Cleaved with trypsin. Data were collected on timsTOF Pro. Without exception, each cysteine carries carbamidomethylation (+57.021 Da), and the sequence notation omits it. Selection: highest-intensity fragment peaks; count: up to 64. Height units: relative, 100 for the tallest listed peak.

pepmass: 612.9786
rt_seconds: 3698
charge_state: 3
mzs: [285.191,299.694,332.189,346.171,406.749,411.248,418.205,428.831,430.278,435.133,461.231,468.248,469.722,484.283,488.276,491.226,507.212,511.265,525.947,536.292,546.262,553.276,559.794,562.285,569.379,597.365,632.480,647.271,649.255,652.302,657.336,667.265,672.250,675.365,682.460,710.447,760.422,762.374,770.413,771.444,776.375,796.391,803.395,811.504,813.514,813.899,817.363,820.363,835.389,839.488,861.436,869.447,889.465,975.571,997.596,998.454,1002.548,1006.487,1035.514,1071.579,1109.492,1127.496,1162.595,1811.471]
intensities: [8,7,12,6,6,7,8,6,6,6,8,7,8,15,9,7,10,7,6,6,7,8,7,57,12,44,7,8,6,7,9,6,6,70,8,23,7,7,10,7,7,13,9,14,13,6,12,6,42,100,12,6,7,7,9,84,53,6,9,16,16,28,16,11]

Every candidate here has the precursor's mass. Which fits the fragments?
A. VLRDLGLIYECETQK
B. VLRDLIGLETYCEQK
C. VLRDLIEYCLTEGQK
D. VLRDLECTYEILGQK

Best fit: C
Matched b and y ions by option: 3 for A, 5 for B, 15 for C and 4 for D.

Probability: 90%
Peak labels: y3 +GQK (332.189); y4 +E (461.231); y5 +T (562.285); y6 +L (675.365); y7 +C (835.389); y7^2+ (418.205); y8 +Y (998.454); y9 +E (1127.496); y14^2+ (869.447); b4 (484.283); b5 +L (597.365); b6 +I (710.447); b7 +E (839.488); b8 +Y (1002.548); b9 +C (1162.595); y8-NH3^2+ (491.226); y9-H2O (1109.492); b7-H2O^2+ (411.248)